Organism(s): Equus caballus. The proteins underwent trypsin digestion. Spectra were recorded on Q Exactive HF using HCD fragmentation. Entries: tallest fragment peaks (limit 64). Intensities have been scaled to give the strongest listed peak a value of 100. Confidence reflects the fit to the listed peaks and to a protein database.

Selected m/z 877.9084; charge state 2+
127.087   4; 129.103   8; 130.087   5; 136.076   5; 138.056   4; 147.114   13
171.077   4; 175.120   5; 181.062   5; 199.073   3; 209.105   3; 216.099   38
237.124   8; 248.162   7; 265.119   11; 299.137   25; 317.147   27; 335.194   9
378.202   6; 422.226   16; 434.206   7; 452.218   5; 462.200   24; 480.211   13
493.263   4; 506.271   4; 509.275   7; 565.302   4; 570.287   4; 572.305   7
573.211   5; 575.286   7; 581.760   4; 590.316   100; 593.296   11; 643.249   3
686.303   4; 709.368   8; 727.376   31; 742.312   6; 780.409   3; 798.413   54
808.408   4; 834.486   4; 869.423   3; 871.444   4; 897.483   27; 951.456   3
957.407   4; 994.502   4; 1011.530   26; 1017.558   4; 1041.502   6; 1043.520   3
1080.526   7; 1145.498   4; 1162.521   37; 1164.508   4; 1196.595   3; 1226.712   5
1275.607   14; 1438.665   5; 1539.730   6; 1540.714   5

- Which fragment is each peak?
  y1 +K 147.114, y2 +T 248.162, y3 +S 335.194, y4 +S 422.226, y5 +A 493.263, y6 +P 590.316, y7 +H 727.376, y8 +A 798.413, y9 +V 897.483, y10 +N 1011.530, y10 2+ 506.271, y11 +C[+47.9847] 1162.521, y11 2+ 581.760, y12 +I 1275.607, y13 +Y 1438.665, y14 +T 1539.730, b2 +SQ 216.099, b3 +T 317.147, b4 +Y 480.211, b5 +I 593.296, b8 +C[+47.9847]NV 957.407, y1-H2O 129.103, y1-NH3 130.087, y6-H2O 572.305, y7-H2O 709.368, y8-H2O 780.409, y10-NH3 994.502, y11-NH3 1145.498, b2-NH3 199.073, b3-H2O 299.137, b4-H2O 462.200, b5-H2O 575.286, a4 452.218, a5 565.302, internal-AH 209.105, internal-TY-CO 237.124, internal-TY 265.119, internal-TYI 378.202, imm. Y 136.076

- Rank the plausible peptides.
  1) SQTYIC[+47.9847]NVAHPASSTK (0.90)

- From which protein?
  Ig-like domain-containing protein (H9GZT5), residues 174 to 189 (other genes whose proteins hold it: 2).

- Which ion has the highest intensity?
  The ion y6 accounts for m/z 590.316: the last 6 residues (PASSTK), charge 1+.